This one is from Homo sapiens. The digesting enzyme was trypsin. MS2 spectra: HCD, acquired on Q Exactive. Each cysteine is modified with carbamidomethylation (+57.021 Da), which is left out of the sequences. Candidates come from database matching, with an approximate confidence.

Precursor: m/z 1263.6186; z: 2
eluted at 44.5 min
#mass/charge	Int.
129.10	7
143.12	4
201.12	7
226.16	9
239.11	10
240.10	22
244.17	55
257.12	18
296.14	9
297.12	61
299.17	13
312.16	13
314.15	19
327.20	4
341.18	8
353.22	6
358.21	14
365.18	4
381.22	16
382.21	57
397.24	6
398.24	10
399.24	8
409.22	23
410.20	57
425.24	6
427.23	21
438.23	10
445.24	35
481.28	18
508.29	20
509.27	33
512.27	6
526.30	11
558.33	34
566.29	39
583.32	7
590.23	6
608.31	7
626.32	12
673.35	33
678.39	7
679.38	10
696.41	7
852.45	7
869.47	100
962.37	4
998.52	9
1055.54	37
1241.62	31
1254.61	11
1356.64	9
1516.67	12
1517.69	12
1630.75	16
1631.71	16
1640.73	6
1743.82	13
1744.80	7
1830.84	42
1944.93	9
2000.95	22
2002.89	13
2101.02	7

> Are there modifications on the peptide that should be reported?
No modification to report.

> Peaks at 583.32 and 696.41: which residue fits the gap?
A gap of 113.09 fits leucine or isoleucine (L/I), residue mass 113.08.

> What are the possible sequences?
QQGLVGISLNCDWGEPVDISNPK [0.99]

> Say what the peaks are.
244.17: y2; 358.21: y3; 445.24: y4; 558.33: y5; 673.35: y6; 869.47: y8; 998.52: y9; 1055.54: y10; 1241.62: y11; 1356.64: y12; 1516.67: y13; 1830.84: y16; 2000.95: y18; 257.12: b2; 314.15: b3; 427.23: b4; 526.30: b5; 583.32: b6; 696.41: b7; 129.10: y1-H2O; 226.16: y2-H2O; 341.18: y3-NH3; 852.45: y8-NH3; 239.11: b2-H2O; 240.10: b2-NH3; 296.14: b3-H2O; 297.12: b3-NH3; 409.22: b4-H2O; 410.20: b4-NH3; 508.29: b5-H2O; 509.27: b5-NH3; 566.29: b6-NH3; 678.39: b7-H2O; 679.38: b7-NH3; 1640.73: b15-NH3; 399.24: a4; 1254.61: p-H2O(2+); 201.12: internal-IS; 299.17: internal-QGL; 312.16: internal-PVD; 327.20: internal-GLVG; 398.24: internal-QGLV; 425.24: internal-PVDI; 512.27: internal-PVDIS; 626.32: internal-PVDISN; 1517.69: y13 isotope

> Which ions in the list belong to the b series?
b2, b3, b4, b5, b6 and b7.